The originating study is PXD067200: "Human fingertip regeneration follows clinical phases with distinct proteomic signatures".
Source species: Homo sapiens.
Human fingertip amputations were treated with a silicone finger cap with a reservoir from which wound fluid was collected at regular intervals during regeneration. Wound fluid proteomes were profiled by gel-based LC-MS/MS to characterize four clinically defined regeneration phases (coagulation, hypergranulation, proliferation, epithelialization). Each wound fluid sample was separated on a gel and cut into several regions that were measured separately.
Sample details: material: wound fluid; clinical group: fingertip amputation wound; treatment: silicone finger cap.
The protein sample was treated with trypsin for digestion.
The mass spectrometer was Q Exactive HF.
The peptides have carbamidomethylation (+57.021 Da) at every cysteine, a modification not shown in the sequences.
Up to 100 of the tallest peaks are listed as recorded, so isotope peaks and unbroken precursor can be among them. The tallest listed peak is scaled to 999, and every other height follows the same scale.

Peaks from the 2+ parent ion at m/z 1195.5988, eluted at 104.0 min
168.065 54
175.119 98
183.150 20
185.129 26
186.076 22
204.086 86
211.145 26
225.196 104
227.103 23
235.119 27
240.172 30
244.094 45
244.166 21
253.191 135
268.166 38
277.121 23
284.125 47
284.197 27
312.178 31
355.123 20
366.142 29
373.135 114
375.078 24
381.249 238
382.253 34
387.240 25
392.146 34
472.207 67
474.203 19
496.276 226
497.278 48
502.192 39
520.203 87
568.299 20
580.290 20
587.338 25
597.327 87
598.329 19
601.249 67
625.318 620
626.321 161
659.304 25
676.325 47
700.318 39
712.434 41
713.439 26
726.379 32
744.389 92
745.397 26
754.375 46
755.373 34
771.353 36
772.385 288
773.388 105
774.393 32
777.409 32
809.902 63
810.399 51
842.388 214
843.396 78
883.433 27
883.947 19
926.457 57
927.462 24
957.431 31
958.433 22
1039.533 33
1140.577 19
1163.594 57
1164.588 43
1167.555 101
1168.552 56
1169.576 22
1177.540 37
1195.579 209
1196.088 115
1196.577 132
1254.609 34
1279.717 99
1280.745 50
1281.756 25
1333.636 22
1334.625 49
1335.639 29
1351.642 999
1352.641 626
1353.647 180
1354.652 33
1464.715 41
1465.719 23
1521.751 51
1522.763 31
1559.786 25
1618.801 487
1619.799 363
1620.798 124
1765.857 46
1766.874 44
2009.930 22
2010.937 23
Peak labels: 1351.642: y12, 1352.641: y12 isotope, 625.318: b5, 1618.801: y15, 1619.799: y15 isotope, 772.385: b6, 381.249: b3, 496.276: b4, 842.388: y7, 1353.647: y12 2nd isotope, 626.321: b5 isotope, 253.191: b2, 1620.798: y15 2nd isotope, 373.135: int QDE, 773.388: b6 isotope, 225.196: a2, 1167.555: y10, 175.119: y1, 744.389: a6, 597.327: a5, 520.203: int QDEF, 843.396: y7 isotope, 472.207: y3, 601.249: y4, 809.902: y15++, 926.457: b8, 1168.552: y10 isotope, 1521.751: y14, 810.399: y15++ isotope, 1334.625: y12-NH3, 497.278: b4 isotope, 676.325: y12++, 1765.857: y16, 754.375: b6-H2O, 244.094: int QD, 1766.874: y16 isotope, 1464.715: y13, 700.318: y5, 268.166: int PGI, 771.353: y6, 382.253: b3 isotope, 755.373: b6-H2O isotope, 392.146: int DEF, 1039.533: b9, 1354.652: y12 3rd isotope, 774.393: b6 2nd isotope, 1522.763: y14 isotope, 957.431: y8, 312.178: y2, 1335.639: y12-NH3 isotope, 883.433: y16++, 745.397: a6 isotope, 211.145: int IP, 927.462: b8 isotope, 1465.719: y13 isotope, 2010.937: y18 isotope, 2009.930: y18, 1333.636: y12-H2O, 958.433: y8 isotope, 355.123: int QDE-H2O, 183.150: int IP-CO, 598.329: a5 isotope
Match: [+26.0157]-LLQDEFPGIPSPLDAAVECHR - fairly high, 90%
Modifications: an acetaldehyde adduct on the N-terminus | Explained intensity: 81% | Cleavages seen: 17 of 20 | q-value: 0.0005 | Precursor neutral mass: 2389.183 Da | Stretches of unproven order: L1-L2, P10-S11, P12-L13